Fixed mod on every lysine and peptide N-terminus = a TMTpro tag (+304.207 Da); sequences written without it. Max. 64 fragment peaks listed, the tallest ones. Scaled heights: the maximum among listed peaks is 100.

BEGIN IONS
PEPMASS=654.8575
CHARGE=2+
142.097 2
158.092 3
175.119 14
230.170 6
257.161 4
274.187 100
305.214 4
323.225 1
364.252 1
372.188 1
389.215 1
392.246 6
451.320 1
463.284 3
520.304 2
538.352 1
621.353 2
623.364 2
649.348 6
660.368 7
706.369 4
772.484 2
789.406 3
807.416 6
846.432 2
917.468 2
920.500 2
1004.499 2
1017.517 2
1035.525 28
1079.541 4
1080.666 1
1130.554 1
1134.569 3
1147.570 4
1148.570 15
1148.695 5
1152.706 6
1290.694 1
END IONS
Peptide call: SAGEGTLDVR
P(correct): 0.99
Runners-up: none
Formula: C48[13C]7H94N14[15N]2O20
Matched intensity: 78%
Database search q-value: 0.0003
Precursor neutral mass: 1307.700 Da
What each peak is: 175.119 [y1+], 274.187 [y2+], 389.215 [y3+], 660.368 [y6+], 789.406 [y7+], 846.432 [y8+], 917.468 [y9+], 392.246 [b1+], 463.284 [b2+], 520.304 [b3+], 649.348 [b4+], 706.369 [b5+], 807.416 [b6+], 920.500 [b7+], 1035.525 [b8+], 158.092 [y1-NH3+], 257.161 [y2-NH3+], 372.188 [y3-NH3+], 1017.517 [b8-H2O+], 364.252 [a1+], 621.353 [a4+], 305.214 [tag ion]

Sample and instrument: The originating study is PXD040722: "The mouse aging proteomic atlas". The sample under study is from Mus musculus. The digest was prepared with trypsin. The measurements were made on Orbitrap Fusion Lumos.